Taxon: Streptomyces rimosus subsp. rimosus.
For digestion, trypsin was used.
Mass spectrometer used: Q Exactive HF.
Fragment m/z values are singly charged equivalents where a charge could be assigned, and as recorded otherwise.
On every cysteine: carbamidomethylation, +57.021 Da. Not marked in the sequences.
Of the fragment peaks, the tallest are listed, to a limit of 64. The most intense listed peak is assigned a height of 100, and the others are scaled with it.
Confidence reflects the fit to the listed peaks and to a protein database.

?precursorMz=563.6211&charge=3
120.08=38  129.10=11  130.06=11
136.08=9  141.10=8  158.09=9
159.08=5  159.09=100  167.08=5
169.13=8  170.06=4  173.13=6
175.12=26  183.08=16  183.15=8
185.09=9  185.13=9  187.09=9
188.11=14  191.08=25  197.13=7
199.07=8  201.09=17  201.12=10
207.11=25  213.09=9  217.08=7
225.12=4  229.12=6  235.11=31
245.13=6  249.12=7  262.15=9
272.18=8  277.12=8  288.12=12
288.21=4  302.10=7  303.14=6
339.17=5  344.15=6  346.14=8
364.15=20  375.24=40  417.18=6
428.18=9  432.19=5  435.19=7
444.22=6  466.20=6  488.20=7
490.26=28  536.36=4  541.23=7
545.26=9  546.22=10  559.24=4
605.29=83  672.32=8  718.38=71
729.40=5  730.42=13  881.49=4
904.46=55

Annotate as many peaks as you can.
175.12 y_1 +R | 262.15 y_2 +S | 375.24 y_3 +L | 490.26 y_4 +D | 605.29 y_5 +D | 718.38 y_6 +L | 904.46 y_7 +W | 201.12 b_2 +LS | 672.32 b_7 | 158.09 y_1-NH3 | 245.13 y_2-NH3 | 444.22 y_7-NH3++ | 173.13 a_2 | 185.13 int. AI | 229.12 int. LD | 302.10 int. DEG | 344.15 int. LDD | 159.09 imm W

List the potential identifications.
LSDEGVAIWLDDLSR (confidence 99%)

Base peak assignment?
Identity of m/z 159.09: imm W - the immonium ion of tryptophan.

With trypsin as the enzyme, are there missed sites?
Zero.